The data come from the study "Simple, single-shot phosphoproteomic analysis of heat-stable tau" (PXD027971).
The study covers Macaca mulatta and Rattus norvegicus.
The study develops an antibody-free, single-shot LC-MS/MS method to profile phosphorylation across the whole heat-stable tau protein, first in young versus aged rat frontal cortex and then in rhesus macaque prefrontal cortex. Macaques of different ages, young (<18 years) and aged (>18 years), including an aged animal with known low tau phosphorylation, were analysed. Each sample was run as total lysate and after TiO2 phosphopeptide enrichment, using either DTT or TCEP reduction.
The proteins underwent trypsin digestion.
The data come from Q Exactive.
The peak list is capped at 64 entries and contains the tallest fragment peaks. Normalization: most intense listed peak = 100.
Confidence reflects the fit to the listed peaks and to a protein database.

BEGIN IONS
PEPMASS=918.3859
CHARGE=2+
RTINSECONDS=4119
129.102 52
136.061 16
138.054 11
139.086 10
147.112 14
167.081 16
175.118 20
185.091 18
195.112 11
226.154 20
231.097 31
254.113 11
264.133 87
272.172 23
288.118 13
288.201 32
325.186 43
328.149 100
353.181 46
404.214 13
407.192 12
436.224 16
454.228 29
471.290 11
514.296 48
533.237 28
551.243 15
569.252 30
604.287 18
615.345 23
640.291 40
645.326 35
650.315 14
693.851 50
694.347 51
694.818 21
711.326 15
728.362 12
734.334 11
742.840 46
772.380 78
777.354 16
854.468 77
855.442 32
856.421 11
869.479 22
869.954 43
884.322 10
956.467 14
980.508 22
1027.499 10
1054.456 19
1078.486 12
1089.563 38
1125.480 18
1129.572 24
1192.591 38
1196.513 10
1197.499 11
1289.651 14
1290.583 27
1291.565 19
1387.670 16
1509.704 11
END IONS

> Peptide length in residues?
17 residues in total.

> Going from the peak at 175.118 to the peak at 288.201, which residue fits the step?
The gap equals 113.083 and corresponds to leucine or isoleucine (L/I), which has a residue mass of 113.084.

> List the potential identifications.
SPS(+79.97)PPPDGS(+79.97)PAATPEIR, probability 0.90; alternatively S(+79.97)PSPPPDGS(+79.97)PAATPEIR, probability 0.05
The site of the modification is ambiguous.

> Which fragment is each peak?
{"175.118": "y1", "288.201": "y2", "514.296": "y4", "615.345": "y5", "854.468": "y8", "1078.486": "y10", "742.840": "y14^2", "185.091": "b2", "980.508": "y10-H3PO4", "1192.591": "y12-H3PO4", "1289.651": "y13-H3PO4", "645.326": "y13-H3PO4^2", "693.851": "y14-H3PO4^2", "734.334": "y14-NH3^2", "777.354": "y15-H3PO4^2", "167.081": "b2-H2O", "254.113": "b3-H3PO4", "884.322": "b9-H3PO4", "328.149": "TPE internal", "407.192": "PPPD internal", "694.347": "y14-H3PO4^2 13C"}

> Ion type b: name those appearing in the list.
b2.

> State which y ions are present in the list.
y1, y2, y4, y5, y8, y10 and y14.

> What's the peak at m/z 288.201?
The peak at m/z 288.201 is the ion y2, which here means the last 2 residues (IR), charge 1+.